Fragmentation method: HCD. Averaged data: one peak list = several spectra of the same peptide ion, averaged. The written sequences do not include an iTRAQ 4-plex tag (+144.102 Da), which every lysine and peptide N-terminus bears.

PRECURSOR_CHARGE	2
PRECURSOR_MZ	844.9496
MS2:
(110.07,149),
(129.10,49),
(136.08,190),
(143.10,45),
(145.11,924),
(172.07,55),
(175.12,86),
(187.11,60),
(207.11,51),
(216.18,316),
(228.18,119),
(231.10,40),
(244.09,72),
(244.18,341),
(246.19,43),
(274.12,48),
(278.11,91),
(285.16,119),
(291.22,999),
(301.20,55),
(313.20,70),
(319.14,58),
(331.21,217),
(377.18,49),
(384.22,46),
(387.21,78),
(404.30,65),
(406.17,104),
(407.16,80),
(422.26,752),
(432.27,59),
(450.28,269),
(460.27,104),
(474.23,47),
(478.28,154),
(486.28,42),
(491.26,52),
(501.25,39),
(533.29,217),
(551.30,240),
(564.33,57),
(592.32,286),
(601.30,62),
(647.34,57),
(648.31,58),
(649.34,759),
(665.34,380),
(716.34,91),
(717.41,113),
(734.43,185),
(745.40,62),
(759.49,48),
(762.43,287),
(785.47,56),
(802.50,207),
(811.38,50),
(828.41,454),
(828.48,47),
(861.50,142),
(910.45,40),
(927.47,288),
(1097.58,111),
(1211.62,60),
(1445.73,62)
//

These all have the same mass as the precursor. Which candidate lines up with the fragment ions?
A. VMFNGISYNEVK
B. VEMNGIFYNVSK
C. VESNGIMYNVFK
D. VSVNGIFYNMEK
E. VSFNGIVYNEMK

Final answer: E, VSFNGIVYNEMK. In terms of matched b and y ions, the counts are 3 for A, 3 for B, 4 for C, 8 for D and 16 for E.

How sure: near certain, 99%
Matched peaks:
136.08	imm Y
145.11	cleaved tag
172.07	internal-NG
216.18	a1
244.09	internal-NE
244.18	b1
278.11	internal-YN
285.16	internal-NGI
291.22	y1
313.20	b2-H2O
319.14	internal-FNG
331.21	b2
377.18	internal-VYN
384.22	internal-NGIV
406.17	internal-SFNG
407.16	internal-YNE
422.26	y2
450.28	a3
460.27	b3-H2O
478.28	b3
533.29	y3-H2O
551.30	y3
564.33	a4
592.32	b4
647.34	y4-H2O
648.31	y4-NH3
649.34	b5
665.34	y4
734.43	a6
745.40	b6-NH3
762.43	b6
811.38	y5-NH3
828.41	y5
861.50	b7
910.45	y6-NH3
927.47	y6
1097.58	y8
1211.62	y9
1445.73	y11